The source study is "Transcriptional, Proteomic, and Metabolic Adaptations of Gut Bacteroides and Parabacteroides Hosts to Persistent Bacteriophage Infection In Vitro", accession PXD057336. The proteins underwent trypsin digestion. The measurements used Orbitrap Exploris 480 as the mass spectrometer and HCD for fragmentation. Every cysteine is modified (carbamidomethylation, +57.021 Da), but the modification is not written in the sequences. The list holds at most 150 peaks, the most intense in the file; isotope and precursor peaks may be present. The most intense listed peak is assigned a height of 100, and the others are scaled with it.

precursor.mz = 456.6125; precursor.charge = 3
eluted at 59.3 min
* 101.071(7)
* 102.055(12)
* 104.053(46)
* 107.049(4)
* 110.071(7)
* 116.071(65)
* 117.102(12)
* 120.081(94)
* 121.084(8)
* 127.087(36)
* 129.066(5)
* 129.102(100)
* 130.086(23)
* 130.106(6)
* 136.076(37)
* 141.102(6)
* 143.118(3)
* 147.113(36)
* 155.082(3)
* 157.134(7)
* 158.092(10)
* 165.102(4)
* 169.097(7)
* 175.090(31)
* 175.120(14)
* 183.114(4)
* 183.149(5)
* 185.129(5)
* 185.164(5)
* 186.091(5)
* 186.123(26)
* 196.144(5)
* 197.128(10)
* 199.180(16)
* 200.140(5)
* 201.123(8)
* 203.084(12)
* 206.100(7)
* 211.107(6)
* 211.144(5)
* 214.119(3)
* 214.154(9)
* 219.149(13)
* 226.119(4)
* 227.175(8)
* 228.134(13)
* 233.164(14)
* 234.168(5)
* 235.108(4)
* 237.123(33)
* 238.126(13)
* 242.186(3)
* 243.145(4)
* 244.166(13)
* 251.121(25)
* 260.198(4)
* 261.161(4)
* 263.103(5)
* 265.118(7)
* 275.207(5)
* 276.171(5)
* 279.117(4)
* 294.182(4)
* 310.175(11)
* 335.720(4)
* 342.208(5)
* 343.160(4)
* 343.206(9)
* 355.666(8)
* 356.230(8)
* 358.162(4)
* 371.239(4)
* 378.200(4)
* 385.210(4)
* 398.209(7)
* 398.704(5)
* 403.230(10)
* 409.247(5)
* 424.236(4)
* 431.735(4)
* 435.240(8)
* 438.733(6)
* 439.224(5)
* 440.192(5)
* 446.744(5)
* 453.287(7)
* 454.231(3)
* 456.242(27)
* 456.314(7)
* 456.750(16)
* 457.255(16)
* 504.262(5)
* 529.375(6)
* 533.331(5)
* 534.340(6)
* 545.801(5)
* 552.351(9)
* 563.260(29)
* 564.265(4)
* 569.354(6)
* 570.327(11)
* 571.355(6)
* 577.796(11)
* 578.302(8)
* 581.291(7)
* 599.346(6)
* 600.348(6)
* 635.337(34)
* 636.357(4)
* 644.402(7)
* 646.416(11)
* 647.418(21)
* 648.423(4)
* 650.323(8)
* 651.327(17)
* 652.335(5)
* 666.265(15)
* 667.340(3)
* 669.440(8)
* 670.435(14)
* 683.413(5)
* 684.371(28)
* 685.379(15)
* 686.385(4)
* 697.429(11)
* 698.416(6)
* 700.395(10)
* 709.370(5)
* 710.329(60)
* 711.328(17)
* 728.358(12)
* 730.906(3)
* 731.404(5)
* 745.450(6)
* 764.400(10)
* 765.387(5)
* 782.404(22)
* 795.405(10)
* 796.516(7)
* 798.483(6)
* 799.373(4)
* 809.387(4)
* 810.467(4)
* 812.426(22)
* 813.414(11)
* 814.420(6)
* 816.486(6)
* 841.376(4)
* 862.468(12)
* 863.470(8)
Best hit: KNLPVATDGIVLK, strong
Calculated mass: 1366.8184 Da
Intensity explained: 14%
Backbone bonds with an ion: 9 of 12
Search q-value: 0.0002
Observed mass: 1366.816 Da
Residues whose order the peaks leave open: K1-N2, G9-V11
Annotated peaks:
129.102	y1-H2O+
130.086	y1-NH3+
130.106	y1-H2O+ 13C
147.113	y1+
226.119	b2-NH3+
242.186	y2-H2O+
243.145	b2+
260.198	y2+
356.230	b3+
453.287	b4+
529.375	y5+
534.340	b5-H2O+
552.351	b5+
644.402	y6+
745.450	y7+
798.483	y8-H2O+
816.486	y8+